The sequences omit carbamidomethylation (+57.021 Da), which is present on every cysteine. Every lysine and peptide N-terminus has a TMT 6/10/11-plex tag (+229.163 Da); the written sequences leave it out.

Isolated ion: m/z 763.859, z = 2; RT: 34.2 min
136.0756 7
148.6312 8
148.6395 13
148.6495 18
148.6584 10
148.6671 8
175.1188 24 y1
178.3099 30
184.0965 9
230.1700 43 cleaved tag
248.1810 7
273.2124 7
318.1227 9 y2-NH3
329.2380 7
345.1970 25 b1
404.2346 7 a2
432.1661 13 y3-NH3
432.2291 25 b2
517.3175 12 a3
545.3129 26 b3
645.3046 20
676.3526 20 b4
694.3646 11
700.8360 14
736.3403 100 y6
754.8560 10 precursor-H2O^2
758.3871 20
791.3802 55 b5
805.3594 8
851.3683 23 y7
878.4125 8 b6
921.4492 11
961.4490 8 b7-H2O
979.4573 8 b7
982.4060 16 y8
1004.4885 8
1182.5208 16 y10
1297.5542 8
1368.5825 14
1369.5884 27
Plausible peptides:
1. DSIMDSTVNCR	0.99
Theoretical neutral mass: 1525.7068 Da; Backbone bonds with an ion: 8 of 10; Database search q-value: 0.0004; Order taken from the database: V8-C10

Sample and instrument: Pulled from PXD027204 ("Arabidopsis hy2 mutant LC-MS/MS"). The sample was taken from Arabidopsis thaliana. The sample: strain: Col-4; material: seedlings; genotype: wild type; medium: half-strength Murashige and Skoog, 1% sucrose, agar; fraction: 5. The peptides result from digestion with trypsin. Fragmentation: HCD; instrument: Orbitrap Fusion Lumos.